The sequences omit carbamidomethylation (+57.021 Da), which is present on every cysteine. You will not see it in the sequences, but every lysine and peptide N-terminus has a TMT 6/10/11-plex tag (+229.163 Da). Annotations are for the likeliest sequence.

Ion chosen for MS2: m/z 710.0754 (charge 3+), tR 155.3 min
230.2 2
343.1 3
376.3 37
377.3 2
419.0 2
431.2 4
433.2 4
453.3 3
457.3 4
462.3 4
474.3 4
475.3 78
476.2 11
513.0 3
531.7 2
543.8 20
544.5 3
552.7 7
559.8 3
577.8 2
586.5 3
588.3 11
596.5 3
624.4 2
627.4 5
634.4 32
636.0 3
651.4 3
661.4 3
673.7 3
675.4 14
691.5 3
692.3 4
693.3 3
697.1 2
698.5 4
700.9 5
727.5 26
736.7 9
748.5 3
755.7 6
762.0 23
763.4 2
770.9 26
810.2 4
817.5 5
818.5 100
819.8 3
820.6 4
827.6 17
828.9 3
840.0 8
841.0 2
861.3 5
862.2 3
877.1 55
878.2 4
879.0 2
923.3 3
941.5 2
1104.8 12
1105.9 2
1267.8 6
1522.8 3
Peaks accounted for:
m/z 376.3: y1
m/z 475.3: y2
m/z 588.3: y3
m/z 675.4: y4
m/z 861.3: y5
m/z 431.2: y5(2+)
m/z 513.0: y6(2+)
m/z 343.1: b1
m/z 624.4: b4
m/z 941.5: b7
m/z 1104.8: b8
m/z 552.7: b8(2+)
m/z 1267.8: b9
m/z 634.4: b9(2+)
m/z 727.5: b10(2+)
m/z 770.9: b11(2+)
m/z 827.6: b12(2+)
m/z 877.1: b13(2+)
m/z 457.3: y2-H2O
m/z 462.3: b7-H2O(2+)
m/z 543.8: b8-H2O(2+)
m/z 1522.8: b11-H2O
m/z 762.0: b11-H2O(2+)
m/z 818.5: b12-H2O(2+)
m/z 377.3: y1 iso1
m/z 476.2: y2 iso1
m/z 862.2: y5 iso1
m/z 1105.9: b8 iso1
Candidates: {"IPAIDTTYYWSLVK": 0.99}
Formula: C97[13C]8H160N18[15N]2O26
Matched intensity: 80%
Bond coverage: 9 of 13
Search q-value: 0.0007
From protein: Bub2 protein (PAPYR_4375, A0ABQ8UK88)
Protein positions: 67-80
Protein's organism: Paratrimastix pyriformis
Residues whose order the peaks leave open: P2-I4, D5-T7

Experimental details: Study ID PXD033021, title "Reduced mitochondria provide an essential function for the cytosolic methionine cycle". Sample species: Paratrimastix pyriformis. Experimental condition: material: cells; tmt channels: differential centrifugation subcellular fractions (LOPIT). The proteins were cleaved with trypsin. Which instrument and fragmentation? Orbitrap Fusion and CID. MS2 resolution: low (0.5 m/z tolerance).